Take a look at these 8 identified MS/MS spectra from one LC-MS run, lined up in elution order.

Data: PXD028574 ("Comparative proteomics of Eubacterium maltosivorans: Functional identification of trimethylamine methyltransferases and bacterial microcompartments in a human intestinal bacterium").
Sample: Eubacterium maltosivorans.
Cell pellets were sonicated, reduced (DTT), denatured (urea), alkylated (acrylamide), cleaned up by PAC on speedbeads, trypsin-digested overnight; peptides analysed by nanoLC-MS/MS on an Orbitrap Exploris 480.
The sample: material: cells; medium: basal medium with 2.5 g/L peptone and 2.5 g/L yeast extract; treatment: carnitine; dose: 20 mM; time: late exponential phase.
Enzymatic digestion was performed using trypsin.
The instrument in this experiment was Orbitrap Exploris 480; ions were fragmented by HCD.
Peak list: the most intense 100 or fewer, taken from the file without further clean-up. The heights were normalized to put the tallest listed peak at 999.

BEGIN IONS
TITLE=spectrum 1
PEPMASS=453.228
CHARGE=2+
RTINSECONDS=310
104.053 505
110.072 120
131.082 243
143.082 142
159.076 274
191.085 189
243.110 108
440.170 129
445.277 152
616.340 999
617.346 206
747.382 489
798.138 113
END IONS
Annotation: 445.277 y4 | 616.340 y6 +GN | 747.382 y7 +M | 159.076 b2 +AS | 131.082 a2 | 243.110 int. GNA | 104.053 Imm-M | 617.346 y6 isotope
Rank 1: ASMGNAQVK (fairly confident, 90%)
Modifications: none; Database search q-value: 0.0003

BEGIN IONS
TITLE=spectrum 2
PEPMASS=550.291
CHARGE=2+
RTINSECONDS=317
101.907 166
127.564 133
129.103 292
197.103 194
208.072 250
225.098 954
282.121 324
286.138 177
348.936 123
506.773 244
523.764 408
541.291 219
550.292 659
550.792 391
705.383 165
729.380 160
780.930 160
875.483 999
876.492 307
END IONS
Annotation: 705.383 y6 | 875.483 y8 +GI | 506.773 y9++ +H | 225.098 b2 +SH | 282.121 b3 +G | 129.103 y1-H2O | 197.103 a2 | 541.291 precursor-H2O++ | 550.292 precursor++ | 286.138 int. GID | 550.792 precursor++ isotope | 876.492 y8 isotope
Rank 1: SHGIDLKSDK (fairly confident, 90%)
Modifications: none; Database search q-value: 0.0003

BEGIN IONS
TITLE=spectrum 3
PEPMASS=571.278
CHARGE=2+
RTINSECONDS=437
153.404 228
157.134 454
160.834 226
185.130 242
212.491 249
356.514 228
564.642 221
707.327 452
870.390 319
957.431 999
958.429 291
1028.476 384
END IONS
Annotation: 707.327 y6 | 870.390 y7 +Y | 957.431 y8 +S | 1028.476 y9 +A | 185.130 b2 +LA | 157.134 a2 | 958.429 y8 isotope
Rank 1: LASYSQESTR (fairly confident, 90%)
Modifications: none; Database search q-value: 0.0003

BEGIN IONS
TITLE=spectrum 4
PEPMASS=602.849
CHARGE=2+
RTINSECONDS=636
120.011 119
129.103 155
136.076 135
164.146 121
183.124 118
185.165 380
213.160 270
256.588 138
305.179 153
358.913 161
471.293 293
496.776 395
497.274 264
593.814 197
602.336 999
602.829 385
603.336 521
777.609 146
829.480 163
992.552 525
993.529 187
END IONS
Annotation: 471.293 y5 | 829.480 y8 +TEK | 992.552 y9 +Y | 496.776 y9++ | 213.160 b2 +IV | 129.103 y1-H2O | 185.165 a2 | 136.076 Imm-Y | 497.274 y9++ isotope
Rank 1: IVYTEKPGGLK (fairly confident, 90%)
Modifications: none; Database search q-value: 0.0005

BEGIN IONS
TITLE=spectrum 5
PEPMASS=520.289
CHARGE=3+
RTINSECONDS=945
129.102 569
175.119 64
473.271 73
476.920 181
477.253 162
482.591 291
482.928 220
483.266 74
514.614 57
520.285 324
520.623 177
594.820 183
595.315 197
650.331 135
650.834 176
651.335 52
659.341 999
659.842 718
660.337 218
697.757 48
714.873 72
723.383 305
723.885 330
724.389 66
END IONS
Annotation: 175.119 y1 +R | 473.271 y8++ | 594.820 y10++ +NE | 659.341 y11++ +E | 723.383 y12++ +K | 482.591 y12+++ | 650.331 y11-H2O++ | 650.834 y11-NH3++ | 714.873 y12-NH3++ | 514.614 precursor-NH3+++ | 482.928 y12+++ isotope | 483.266 y12+++ 2nd isotope | 651.335 y11-NH3++ isotope | 659.842 y11++ isotope | 723.885 y12++ isotope | 724.389 y12++ 2nd isotope
Rank 1: IKENETLESALRR (fairly confident, 90%)
Modifications: none; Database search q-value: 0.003

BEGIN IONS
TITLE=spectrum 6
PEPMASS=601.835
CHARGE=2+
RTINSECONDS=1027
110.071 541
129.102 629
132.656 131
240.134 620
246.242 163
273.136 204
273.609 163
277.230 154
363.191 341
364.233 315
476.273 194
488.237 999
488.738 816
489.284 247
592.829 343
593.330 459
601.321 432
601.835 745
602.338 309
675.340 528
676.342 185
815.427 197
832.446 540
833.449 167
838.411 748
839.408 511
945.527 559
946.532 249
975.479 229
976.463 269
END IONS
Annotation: 363.191 y3 +SEK | 476.273 y4 +L | 832.446 y7 +NEI | 945.527 y8 +L | 129.102 y1-H2O | 815.427 y7-NH3 | 240.134 b2-H2O | 592.829 precursor-H2O++ | 593.330 precursor-NH3++ | 601.835 precursor++ | 602.338 precursor++ isotope | 833.449 y7 isotope | 946.532 y8 isotope
Rank 1: EKLNEILSEK (fairly confident, 90%)
Modifications: none; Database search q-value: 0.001

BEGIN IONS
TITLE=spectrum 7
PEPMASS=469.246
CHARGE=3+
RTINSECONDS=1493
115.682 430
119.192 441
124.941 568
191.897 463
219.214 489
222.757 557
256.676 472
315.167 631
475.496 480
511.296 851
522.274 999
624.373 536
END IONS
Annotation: 522.274 y4 | 315.167 b3 +KAD | 511.296 b5 +PV | 624.373 b6 +I
Rank 1: KADPVIMEPMFK (fairly confident, 90%)
Modifications: none; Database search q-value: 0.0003

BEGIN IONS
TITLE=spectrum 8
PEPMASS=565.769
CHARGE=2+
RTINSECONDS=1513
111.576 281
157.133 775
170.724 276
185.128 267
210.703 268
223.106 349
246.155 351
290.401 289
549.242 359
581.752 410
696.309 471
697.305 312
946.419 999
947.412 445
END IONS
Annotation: 246.155 y2 +AR | 549.242 y5 +GMD | 696.309 y6 +F | 185.128 b2 +AL | 157.133 a2
Rank 1: ALSYFGMDAR (fairly confident, 90%)
Modifications: none; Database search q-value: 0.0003